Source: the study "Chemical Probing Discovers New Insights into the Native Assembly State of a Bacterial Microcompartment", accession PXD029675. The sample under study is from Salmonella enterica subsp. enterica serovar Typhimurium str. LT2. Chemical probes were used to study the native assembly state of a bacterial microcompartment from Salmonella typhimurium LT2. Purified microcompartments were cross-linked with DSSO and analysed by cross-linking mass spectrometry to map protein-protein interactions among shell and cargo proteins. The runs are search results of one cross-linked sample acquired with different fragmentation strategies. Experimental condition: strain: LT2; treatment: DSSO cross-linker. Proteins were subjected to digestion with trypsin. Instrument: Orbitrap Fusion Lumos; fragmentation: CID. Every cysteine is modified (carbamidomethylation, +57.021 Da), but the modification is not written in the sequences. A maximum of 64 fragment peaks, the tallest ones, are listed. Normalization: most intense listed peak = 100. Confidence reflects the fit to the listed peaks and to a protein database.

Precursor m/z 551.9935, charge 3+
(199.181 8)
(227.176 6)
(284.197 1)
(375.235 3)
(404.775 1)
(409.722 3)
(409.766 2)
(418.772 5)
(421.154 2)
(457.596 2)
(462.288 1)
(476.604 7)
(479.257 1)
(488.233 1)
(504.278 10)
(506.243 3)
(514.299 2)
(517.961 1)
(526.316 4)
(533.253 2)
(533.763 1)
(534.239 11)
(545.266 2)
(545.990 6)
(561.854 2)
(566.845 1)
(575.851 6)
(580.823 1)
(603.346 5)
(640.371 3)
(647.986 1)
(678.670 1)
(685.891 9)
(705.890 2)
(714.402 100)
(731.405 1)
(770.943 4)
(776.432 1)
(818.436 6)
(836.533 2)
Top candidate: LLGPLRSVSQVEISR
P(correct): 99%
Next best: none close
Modifications: none
Formula: C72H128N22O22
Explained intensity: 87%
Cleavages seen: 9 of 14
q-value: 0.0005
Residues whose order the peaks leave open: P4-L5, R6-V8, I13-R15
What each peak is: 199.18: a2, 227.18: b2, 284.20: b3, 375.24: y3, 409.72: y7 2+, 409.77: b8-H2O 2+, 418.77: b8 2+, 457.60: y12 3+, 462.29: b9 2+, 476.60: y13 3+, 504.28: y4, 514.30: y14 3+, 526.32: b10 2+, 545.99: precursor-H2O 3+, 566.85: b11-H2O 2+, 575.85: b11 2+, 580.82: y10 2+, 603.35: y5, 640.37: b12 2+, 685.89: y12 2+, 705.89: y13-NH3 2+, 714.40: y13 2+, 731.41: y6, 770.94: y14 2+, 818.44: y7, 836.53: b8